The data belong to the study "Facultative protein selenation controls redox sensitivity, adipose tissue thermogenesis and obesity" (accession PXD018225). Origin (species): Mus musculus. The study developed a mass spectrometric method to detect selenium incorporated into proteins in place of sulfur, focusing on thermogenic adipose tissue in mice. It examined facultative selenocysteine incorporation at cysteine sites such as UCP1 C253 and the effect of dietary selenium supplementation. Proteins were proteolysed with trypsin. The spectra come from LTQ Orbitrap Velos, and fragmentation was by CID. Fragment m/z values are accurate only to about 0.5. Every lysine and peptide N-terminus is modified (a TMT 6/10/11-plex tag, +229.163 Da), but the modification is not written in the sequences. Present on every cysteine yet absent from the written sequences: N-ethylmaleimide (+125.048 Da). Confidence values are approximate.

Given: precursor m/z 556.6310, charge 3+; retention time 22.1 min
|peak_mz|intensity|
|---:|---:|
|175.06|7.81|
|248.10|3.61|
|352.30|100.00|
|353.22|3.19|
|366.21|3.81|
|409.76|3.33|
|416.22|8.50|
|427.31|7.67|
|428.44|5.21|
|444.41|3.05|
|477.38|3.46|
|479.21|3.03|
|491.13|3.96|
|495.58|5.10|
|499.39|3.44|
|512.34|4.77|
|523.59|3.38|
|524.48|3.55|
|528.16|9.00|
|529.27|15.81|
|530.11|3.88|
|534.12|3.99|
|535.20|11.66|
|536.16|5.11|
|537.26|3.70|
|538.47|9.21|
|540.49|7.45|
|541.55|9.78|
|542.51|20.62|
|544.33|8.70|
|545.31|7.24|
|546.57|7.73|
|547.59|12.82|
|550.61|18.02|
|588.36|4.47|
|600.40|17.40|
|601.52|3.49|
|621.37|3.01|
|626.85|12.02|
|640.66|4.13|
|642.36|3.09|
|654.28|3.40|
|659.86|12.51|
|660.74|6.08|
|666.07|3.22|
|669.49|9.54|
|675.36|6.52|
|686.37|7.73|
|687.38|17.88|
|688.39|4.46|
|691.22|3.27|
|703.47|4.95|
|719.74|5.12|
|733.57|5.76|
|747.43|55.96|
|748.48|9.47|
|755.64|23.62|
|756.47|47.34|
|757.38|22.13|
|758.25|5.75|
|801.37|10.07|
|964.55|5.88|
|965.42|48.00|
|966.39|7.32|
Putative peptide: GELASYDMQLRR
Confidence: very high, 99%
Share of listed intensity explained: 53% | Backbone bonds with an ion: 9 of 11 | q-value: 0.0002 | Source protein: Isocitrate dehydrogenase [NAD] subunit, mitochondrial (Idh3b, Q91VA7) | Location: 122-133
Annotated peaks:
| m/z | ion |
|---|---|
| 175.06 | y1 |
| 352.30 | y5 2+ |
| 409.76 | y6 2+ |
| 416.22 | b2 |
| 444.41 | y3 |
| 491.13 | y7 2+ |
| 529.27 | b3 |
| 530.11 | b3 13C |
| 535.20 | y8 2+ |
| 550.61 | prec-H2O 3+ |
| 600.40 | b4 |
| 601.52 | b4 13C |
| 626.85 | y10 2+ |
| 669.49 | b10 2+ |
| 686.37 | y5-NH3 |
| 687.38 | b5 |
| 688.39 | b5 13C |
| 703.47 | y5 |
| 747.43 | b11 2+ |
| 801.37 | y6-NH3 |
| 965.42 | b7 |
| 966.39 | b7 13C |